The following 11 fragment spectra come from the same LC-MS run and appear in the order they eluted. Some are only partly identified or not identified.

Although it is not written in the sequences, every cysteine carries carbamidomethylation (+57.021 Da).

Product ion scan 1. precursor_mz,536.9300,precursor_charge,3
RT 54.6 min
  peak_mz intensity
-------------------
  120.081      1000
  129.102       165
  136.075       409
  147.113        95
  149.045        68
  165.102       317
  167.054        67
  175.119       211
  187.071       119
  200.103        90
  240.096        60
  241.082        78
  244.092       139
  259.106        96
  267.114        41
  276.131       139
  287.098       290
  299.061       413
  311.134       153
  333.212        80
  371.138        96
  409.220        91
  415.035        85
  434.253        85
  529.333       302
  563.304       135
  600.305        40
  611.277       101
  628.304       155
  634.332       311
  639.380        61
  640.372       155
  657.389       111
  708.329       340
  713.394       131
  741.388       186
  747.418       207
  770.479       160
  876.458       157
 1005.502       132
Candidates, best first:
1) FQQAQEELAEMKR selected as M+1, 35%
2) FQQ(deam)AQEELAEMKR, 30%
3) FQQAQ(deam)EELAEMKR, 25%
From protein: Ankycorbin (RAI14, Q9P0K7); Position in protein: 856-868
Fragment matches for the first candidate: 120.081 F immonium, 175.119 y1+, 259.106 b2-NH3+, 276.131 b2+, 434.253 y3+, 634.332 y5+, 708.329 b12-H2O++, 747.418 y6+, 876.458 y7+, 1005.502 y8+

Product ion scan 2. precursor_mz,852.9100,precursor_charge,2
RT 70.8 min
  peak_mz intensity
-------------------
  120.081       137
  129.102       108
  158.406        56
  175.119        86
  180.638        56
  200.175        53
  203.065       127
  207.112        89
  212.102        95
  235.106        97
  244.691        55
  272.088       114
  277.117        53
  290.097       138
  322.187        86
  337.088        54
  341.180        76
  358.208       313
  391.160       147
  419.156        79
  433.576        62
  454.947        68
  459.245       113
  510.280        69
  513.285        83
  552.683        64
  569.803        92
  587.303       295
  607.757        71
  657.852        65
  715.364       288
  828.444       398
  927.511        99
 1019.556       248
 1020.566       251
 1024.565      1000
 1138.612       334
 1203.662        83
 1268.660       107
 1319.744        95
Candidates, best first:
1) SDSFENPVLQQHFR selected as M+1, 90%
Molecular formula: C75H110N22O24; From protein: X-ray repair cross-complementing protein 6 (XRCC6, P12956); Position in protein: 475-488; Stretches of unproven order: S1-D2, F4-E5
Fragment matches: 120.081 F immonium, 175.119 y1+, 203.065 b2+, 207.112 int(SF-CO), 212.102 int(NP), 235.106 int(SF), 272.088 b3-H2O+, 277.117 int(FE), 290.097 b3+, 322.187 y2+, 391.160 int(FEN), 419.156 b4-H2O+, 459.245 y3+, 569.803 y9++, 587.303 y4+, 715.364 y5+, 828.444 y6+, 927.511 y7+, 1024.565 y8+, 1138.612 y9+

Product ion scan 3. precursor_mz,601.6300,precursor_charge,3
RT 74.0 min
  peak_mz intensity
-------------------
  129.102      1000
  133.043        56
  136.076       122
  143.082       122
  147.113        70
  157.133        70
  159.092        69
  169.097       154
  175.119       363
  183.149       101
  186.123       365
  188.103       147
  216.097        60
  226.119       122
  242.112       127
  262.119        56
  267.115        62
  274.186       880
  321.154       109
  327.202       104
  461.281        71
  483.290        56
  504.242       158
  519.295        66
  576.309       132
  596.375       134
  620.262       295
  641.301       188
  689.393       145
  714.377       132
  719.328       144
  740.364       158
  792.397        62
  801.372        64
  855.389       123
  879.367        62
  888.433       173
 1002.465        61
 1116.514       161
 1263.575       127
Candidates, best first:
1) GKSGPLFNFDVHDDVR, 99%
Molecular formula: C80H119N23O25; From protein: Protein FAM50A (FAM50A, Q14320); Position in protein: 274-289; Stretches of unproven order: G1-K2, S3-L6
Fragment matches: 169.097 b2-NH3+, 175.119 y1+, 186.123 b2+, 242.112 int(SGP), 262.119 int(FN), 274.186 y2+, 321.154 y5++, 504.242 y4+, 641.301 y5+, 740.364 y6+, 855.389 y7+, 1002.465 y8+, 1116.514 y9+, 1263.575 y10+

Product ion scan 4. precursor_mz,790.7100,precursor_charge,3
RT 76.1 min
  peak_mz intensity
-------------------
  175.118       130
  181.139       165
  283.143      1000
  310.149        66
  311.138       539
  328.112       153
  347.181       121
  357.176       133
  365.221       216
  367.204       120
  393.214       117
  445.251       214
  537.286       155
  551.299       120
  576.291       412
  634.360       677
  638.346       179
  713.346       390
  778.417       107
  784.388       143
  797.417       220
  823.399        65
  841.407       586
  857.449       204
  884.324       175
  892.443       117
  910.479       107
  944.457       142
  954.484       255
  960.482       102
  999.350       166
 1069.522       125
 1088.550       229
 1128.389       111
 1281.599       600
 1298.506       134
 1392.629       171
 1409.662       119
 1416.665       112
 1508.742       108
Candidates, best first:
1) YFLQATHVQPDDIGAHMNVGR selected as M+1, 85%
Molecular formula: C104H157N31O31S; From protein: Protein O-mannosyl-transferase TMTC3 (TMTC3, Q6ZXV5); Position in protein: 468-488; Stretches of unproven order: Y1-F2, L3-T6, P10-D11, N18-G20
Fragment matches: 175.118 y1+, 283.143 a2+, 310.149 int(ATH), 311.138 b2+, 328.112 int(PDD), 357.176 y6++, 445.251 y4+, 576.291 y5+, 713.346 y6+, 784.388 y7+, 823.399 y15++, 841.407 y8+, 954.484 y9+, 960.482 b8+, 1069.522 y10+, 1088.550 b9+, 1281.599 y12+, 1392.629 y13-NH3+, 1409.662 y13+, 1508.742 y14+

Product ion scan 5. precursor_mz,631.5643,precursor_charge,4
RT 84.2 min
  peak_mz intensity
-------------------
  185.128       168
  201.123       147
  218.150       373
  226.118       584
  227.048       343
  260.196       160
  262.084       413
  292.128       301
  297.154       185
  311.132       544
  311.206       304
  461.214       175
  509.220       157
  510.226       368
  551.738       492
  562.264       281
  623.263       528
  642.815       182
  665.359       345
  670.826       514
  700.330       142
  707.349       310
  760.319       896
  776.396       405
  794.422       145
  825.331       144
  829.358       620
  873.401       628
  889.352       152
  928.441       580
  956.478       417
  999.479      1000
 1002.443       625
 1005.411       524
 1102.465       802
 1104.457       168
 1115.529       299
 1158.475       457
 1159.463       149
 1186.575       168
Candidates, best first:
1) GTSYKYEVALAGPALELHNCMAK, 99%
Molecular formula: C111H175N29O34S2; From protein: BRISC and BRCA1-A complex member 1 (BABAM1, Q9NWV8); Position in protein: 275-297; Stretches of unproven order: G1-Y6, L10-A11, G12-P13, C20-M21, A22-K23
Fragment matches: 185.128 int(AL), 201.123 y2-NH3+, 218.150 y2+, 226.118 int(AGP), 297.154 int(AGPA), 509.220 y4+, 623.263 y5+, 670.826 y12++, 700.330 b6+, 760.319 y6+, 829.358 b7+, 873.401 y7+, 928.441 b8+, 999.479 b9+, 1002.443 y8+, 1115.529 y9+, 1186.575 y10+

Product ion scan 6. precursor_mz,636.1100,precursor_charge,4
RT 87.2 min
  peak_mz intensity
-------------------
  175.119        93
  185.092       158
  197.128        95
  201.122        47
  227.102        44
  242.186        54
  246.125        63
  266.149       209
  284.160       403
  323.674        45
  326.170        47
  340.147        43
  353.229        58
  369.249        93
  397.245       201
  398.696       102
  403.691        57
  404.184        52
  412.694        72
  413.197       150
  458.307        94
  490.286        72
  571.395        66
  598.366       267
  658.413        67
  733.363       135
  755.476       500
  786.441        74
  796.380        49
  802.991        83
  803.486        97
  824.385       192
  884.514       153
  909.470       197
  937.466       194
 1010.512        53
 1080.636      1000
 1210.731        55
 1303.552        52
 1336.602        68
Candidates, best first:
1) RPVHSSCIPSVLKPVEPSLGLLR, 90%
Molecular formula: C113H193N33O31S; From protein: PHD and RING finger domain-containing protein 1 (PHRF1, Q9P1Y6); Position in protein: 401-423; Stretches of unproven order: R1-V3, S5-C7, P9-K13, P14-V15, P17-S18, G20-L22
Fragment matches: 175.119 y1+, 185.092 int(PS), 197.128 int(PV), 201.122 int(SL), 227.102 int(EP), 242.186 int(LK), 266.149 int(PSV-H2O), 284.160 int(PSV), 323.674 b6-H2O++, 326.170 int(PVE), 353.229 b3+, 397.245 int(IPSV), 403.691 b7-H2O++, 404.184 b7-NH3++, 412.694 b7++, 458.307 y4+, 490.286 b4+, 571.395 y5+, 755.476 y7+, 802.991 y15++, 803.486 y15++ isotope, 824.385 b7+, 884.514 y8+, 909.470 a8+, 937.466 b8+, 1080.636 y10+

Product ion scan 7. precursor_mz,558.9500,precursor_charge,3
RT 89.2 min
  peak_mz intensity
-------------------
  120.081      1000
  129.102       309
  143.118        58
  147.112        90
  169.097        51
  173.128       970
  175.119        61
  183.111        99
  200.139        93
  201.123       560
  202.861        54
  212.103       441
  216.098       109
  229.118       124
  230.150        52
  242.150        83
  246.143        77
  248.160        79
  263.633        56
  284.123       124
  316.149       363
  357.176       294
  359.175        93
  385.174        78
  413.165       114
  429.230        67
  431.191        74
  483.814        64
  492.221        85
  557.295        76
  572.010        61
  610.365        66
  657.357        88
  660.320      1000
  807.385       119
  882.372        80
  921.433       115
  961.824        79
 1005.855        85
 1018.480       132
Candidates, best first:
1) SLDIQVPNFPADETK selected as M+1, 90%
Molecular formula: C74H116N18O26; From protein: Glutamine--tRNA ligase (QARS1, P47897); Position in protein: 587-601; Stretches of unproven order: S1-L2, P10-E13
Fragment matches: 120.081 F immonium, 129.102 y1-H2O+, 147.112 y1+, 169.097 int(PA), 173.128 a2+, 183.111 b2-H2O+, 201.123 b2+, 212.103 int(PN), 229.118 int(LD), 230.150 y2-H2O+, 242.150 int(IQ), 248.160 y2+, 284.123 int(PAD), 316.149 b3+, 357.176 int(DIQ), 413.165 int(PADE), 429.230 b4+, 431.191 int(FPAD), 557.295 b5+, 660.320 y6+, 807.385 y7+, 921.433 y8+, 1018.480 y9+

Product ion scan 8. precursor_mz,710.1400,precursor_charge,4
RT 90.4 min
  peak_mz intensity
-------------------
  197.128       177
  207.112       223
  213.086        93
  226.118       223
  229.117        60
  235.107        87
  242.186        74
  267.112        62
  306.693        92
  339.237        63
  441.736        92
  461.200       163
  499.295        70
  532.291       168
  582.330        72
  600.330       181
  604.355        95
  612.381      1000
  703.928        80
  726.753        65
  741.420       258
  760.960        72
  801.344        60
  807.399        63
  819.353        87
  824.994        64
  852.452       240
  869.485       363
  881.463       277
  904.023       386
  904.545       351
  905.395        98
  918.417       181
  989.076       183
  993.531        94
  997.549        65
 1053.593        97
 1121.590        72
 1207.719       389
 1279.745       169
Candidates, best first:
1) VPSFETAEGIGTELKAPLKQEPLQVR, 90%
Molecular formula: C127H209N33O40; From protein: Proton-coupled zinc antiporter SLC30A9, mitochondrial (SLC30A9, Q6PML9); Position in protein: 86-111; Stretches of unproven order: V1-P2, S3-A7, G11-T12, E13-L14, K15-A16, P17-L18, P22-R26
Fragment matches: 197.128 b2+, 207.112 int(SF-CO), 235.107 int(SF), 242.186 int(LK), 306.693 y5++, 339.237 int(PLK), 461.200 int(PSFE), 499.295 y8++, 604.355 y10++, 612.381 y5+, 703.928 y12++, 741.420 y6+, 807.399 b16-NH3++, 824.994 y14++, 852.452 y7-NH3+, 869.485 y7+, 904.023 y16++, 918.417 b9+, 989.076 y18++, 1053.593 y19++, 1207.719 y10+

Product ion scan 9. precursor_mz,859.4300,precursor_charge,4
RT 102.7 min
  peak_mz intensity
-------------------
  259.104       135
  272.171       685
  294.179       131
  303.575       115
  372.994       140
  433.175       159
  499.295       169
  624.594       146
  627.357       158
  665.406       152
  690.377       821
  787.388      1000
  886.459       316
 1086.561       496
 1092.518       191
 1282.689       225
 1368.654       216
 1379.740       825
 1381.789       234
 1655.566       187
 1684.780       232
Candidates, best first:
1) AEMTCSGILPIDQMRDHVPPVSLVCQNIPR selected as M+1, 90%
Molecular formula: C145H241N43O45S4; From protein: Large subunit GTPase 1 homolog (LSG1, Q9H089); Position in protein: 451-480; Stretches of unproven order: A1-T4, C5-V18, P20-V21, S22-L23, N27-I28, P29-R30
Fragment matches: 272.171 y2+, 294.179 int(VPP), 433.175 b4+, 499.295 y4+, 627.357 y5+, 690.377 y12++, 787.388 y6+, 886.459 y7+, 1086.561 y9+, 1282.689 y11+, 1379.740 y12+

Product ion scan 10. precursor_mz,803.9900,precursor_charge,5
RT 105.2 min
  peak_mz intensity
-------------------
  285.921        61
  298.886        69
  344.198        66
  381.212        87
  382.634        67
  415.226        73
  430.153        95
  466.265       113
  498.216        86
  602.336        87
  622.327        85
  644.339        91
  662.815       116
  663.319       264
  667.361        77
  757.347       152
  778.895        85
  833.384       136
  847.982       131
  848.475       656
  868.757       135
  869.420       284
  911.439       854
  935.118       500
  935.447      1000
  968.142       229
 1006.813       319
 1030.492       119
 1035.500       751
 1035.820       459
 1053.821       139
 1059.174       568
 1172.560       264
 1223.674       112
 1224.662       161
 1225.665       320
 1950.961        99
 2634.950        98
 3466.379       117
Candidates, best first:
1) ALIN(deam)ADELASDVAGAEALLDRHQEHKGEIDAHEDSFK, 30%
2) ALINADELASDVAGAEALLDRHQ(deam)EHKGEIDAHEDSFK, 25%
Fragment matches for the first candidate: 381.212 y3+, 466.265 b5-H2O+, 833.384 y7+, 868.757 y22+++, 911.439 y24+++, 935.118 y25+++, 935.447 y25+++ isotope, 968.142 y26+++, 1035.500 y28+++, 1059.174 y29+++

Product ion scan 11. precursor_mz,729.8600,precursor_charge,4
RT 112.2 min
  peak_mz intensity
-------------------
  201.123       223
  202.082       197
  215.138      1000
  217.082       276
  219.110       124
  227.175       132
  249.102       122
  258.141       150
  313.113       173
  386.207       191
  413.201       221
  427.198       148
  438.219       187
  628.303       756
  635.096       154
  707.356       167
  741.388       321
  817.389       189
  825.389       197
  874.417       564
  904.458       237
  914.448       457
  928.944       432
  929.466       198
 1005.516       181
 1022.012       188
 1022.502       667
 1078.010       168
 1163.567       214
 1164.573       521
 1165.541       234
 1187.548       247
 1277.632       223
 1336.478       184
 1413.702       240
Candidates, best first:
1) TLTDISNQWDNTLHLASTYLSHQEK selected as M+1, 85%
Molecular formula: C127H195N35O44; From protein: Nesprin-2 (SYNE2, Q8WXH0); Position in protein: 2115-2139; Stretches of unproven order: T1-L2, T3-Q8, D10-L13, H14-L15, A16-S17, S21-K25
Fragment matches: 201.123 int(IS), 202.082 int(SN), 215.138 b2+, 217.082 int(TD), 258.141 y2-H2O+, 386.207 y3-H2O+, 413.201 b4-H2O+, 628.303 y5+, 707.356 y12++, 741.388 y6+, 904.458 y7+, 928.944 y16++, 1005.516 y8+, 1022.012 y17++, 1163.567 y10+, 1164.573 y10+ isotope, 1413.702 y12+

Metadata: Species of origin: Homo sapiens. Recorded for this sample: material: cultured cells; fraction: HILIC fraction 12. Digest: trypsin. Fragmentation mode: HCD.